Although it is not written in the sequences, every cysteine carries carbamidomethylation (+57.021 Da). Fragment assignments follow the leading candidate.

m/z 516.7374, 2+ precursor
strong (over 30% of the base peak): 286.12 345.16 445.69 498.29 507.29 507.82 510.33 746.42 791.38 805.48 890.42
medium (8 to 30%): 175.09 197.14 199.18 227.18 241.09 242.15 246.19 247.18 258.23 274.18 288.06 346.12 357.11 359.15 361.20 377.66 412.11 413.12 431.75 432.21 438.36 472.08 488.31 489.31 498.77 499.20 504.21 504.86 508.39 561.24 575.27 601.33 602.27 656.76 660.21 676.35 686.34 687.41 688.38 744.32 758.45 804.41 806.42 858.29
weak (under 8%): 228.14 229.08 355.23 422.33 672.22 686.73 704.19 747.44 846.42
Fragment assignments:
ion	m/z
y1	175.09
b3	242.15
b4	357.11
y2	361.20
y3	432.21
y7 2+	445.69
parent-H2O 2+	507.29
y4	561.24
b6	601.33
b7	672.22
y5	676.35
y6	791.38
b8	858.29
y7	890.42
Putative peptide: AAVDDEAWR
Assignment confidence: near certain
Modifications: none | Elemental formula: C44H65N13O16 | Calculated monoisotopic mass: 1031.4672 Da | Source protein: MICOS complex subunit MIC60 (AB1Y20_015682, A0AB34JXG7) | Protein positions: 94-102 | Organism: Prymnesium parvum | Observed mass: 1031.460 Da

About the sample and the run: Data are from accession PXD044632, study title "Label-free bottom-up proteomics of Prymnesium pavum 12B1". Organism of origin: Prymnesium parvum. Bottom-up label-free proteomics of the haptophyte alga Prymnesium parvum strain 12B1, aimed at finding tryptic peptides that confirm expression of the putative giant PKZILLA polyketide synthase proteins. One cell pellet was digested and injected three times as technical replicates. Protein digestion was performed with trypsin. Setup: Orbitrap Fusion, CID. Low-resolution MS/MS; allow 0.5 m/z on fragment masses.